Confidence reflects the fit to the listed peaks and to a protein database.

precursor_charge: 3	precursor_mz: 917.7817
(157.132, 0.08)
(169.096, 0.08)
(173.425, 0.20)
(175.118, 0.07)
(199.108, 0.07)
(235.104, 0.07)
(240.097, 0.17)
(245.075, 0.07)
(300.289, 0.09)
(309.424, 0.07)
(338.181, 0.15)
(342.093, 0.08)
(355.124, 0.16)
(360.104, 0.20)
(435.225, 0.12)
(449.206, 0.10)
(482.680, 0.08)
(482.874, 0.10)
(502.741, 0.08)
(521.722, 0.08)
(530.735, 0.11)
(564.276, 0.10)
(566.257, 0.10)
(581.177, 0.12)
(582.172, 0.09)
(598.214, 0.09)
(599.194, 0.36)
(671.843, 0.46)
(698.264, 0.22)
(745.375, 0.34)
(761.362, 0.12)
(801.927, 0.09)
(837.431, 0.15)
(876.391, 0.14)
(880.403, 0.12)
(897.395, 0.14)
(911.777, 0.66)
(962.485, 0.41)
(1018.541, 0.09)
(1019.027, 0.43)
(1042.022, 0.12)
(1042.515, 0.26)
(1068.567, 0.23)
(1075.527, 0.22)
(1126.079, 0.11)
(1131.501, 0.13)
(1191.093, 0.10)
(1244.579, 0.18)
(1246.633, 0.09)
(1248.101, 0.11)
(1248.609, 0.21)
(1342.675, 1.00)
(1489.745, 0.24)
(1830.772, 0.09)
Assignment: QQDEDVLSYALFPAVAKDFFEYR [secure]
Mods: none | Calculated mass: 2750.3228 Da | Mass error: +0.2 ppm | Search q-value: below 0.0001 | Source protein: Oxaloacetate decarboxylase alpha subunit (ABID13_002800, A0AA41K5X9) | Position in protein: 427-449 | Species: Enterocloster citroniae | Observed mass: 2750.323 Da | Stretches of unproven order: D3-E4, S8-Y9, P13-V15, F19-E21
Marked peaks: internal PA 169.096 | y(1) 175.118 | b(2)-NH3 240.097 | internal DE 245.075 | y(2) 338.181 | internal DED-H2O 342.093 | b(3)-NH3 355.124 | internal DED 360.104 | internal LSYA 435.225 | y(3)-H2O 449.206 | y(7)(2+) 502.741 | b(5)-H2O 598.214 | b(5)-NH3 599.194 | y(11)(2+) 671.843 | b(6)-NH3 698.264 | y(12)(2+) 745.375 | y(5) 761.362 | y(13)(2+) 801.927 | y(14)(2+) 837.431 | y(6) 876.391 | b(8)-H2O 897.395 | precursor-H2O(3+) 911.777 | y(16)(2+) 962.485 | y(17)(2+) 1019.027 | y(18)(2+) 1068.567 | y(8) 1075.527 | y(19)(2+) 1126.079 | b(10)-H2O 1131.501 | b(11)-H2O 1244.579 | y(21)(2+) 1248.101 | y(21)(2+) 13C 1248.609 | y(11) 1342.675 | y(12) 1489.745

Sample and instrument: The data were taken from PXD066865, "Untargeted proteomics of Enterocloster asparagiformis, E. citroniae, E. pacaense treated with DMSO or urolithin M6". Study of urolithin metabolism by gut Enterocloster species. Cultures of E. asparagiformis, E. citroniae and E. pacaense were treated with urolithin M6 or DMSO vehicle, and untargeted proteomics was used to find proteins induced by the urolithin, leading to a 10-hydroxy urolithin dehydroxylase operon (uxd). Sample details: material: cell lysate; treatment: vehicle (DMSO); time: 4 h. Peptides were generated by digestion with trypsin. MS used: Orbitrap Fusion.